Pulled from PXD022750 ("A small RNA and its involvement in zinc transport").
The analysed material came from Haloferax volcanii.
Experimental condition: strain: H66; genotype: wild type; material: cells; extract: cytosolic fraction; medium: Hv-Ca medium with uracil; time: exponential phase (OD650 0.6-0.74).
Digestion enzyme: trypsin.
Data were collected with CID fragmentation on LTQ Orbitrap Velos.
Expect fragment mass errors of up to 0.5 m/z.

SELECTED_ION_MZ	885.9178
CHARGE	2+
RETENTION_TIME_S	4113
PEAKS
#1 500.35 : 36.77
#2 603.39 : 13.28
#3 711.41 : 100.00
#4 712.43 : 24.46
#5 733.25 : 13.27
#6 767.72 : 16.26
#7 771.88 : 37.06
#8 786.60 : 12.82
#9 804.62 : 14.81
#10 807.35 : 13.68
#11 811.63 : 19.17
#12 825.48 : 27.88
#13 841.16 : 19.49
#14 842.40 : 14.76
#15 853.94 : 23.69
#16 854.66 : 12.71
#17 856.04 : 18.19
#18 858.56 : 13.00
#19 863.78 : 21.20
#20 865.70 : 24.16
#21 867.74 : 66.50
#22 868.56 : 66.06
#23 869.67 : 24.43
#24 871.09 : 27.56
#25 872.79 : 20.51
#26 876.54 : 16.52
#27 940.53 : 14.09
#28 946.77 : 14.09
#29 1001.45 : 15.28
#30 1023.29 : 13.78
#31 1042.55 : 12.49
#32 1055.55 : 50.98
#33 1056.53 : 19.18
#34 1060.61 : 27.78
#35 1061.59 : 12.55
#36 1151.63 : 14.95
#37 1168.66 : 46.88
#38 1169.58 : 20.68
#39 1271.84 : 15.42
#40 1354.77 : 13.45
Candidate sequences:
1) DLSTWLDDNPNPEVR (prob. 0.99)
Mods: none; Formula: C76H115N21O28; Explained intensity: 48%; Backbone bonds with an ion: 8 of 14; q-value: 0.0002; Precursor neutral mass: 1769.821 Da; Order not fixed by the main ion series: D1-L2, S3-T4, P10-N11, P12-R15
Marked peaks:
  500.35 y4
  603.39 b5
  711.41 y6
  712.43 y6 isotope
  771.88 y13++
  825.48 y7
  940.53 y8
  1042.55 b9-H2O
  1055.55 y9
  1056.53 y9 isotope
  1060.61 b9
  1061.59 b9 isotope
  1151.63 y10-NH3
  1168.66 y10
  1169.58 y10 isotope
  1354.77 y11